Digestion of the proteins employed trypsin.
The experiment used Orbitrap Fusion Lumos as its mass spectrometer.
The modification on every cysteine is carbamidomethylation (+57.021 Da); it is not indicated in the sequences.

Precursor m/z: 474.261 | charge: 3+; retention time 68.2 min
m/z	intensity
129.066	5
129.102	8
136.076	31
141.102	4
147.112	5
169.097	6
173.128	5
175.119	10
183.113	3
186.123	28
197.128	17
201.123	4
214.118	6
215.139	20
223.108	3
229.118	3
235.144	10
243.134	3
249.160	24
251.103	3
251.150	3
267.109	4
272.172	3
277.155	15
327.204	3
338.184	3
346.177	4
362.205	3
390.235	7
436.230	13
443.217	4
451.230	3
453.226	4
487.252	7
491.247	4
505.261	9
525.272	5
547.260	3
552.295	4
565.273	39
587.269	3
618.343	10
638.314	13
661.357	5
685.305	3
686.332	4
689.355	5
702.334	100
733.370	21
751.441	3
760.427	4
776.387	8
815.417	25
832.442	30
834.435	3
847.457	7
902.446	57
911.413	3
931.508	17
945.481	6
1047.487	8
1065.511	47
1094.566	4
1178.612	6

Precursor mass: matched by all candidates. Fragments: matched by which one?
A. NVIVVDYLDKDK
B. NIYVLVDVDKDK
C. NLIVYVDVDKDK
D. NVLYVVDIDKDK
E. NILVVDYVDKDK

D; NVLYVVDIDKDK. Count the b and y ions that match: 7 for A, 4 for B, 4 for C, 10 for D and 4 for E.

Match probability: 99%
What each peak is: 129.102 is y1-H2O, 136.076 is immonium Y, 147.112 is y1, 186.123 is a2, 214.118 is b2, 327.204 is b3, 362.205 is int(YVV), 390.235 is y3, 487.252 is y4-H2O, 505.261 is y4, 618.343 is y5, 733.370 is y6, 815.417 is y7-NH3, 832.442 is y7, 931.508 is y8, 1094.566 is y9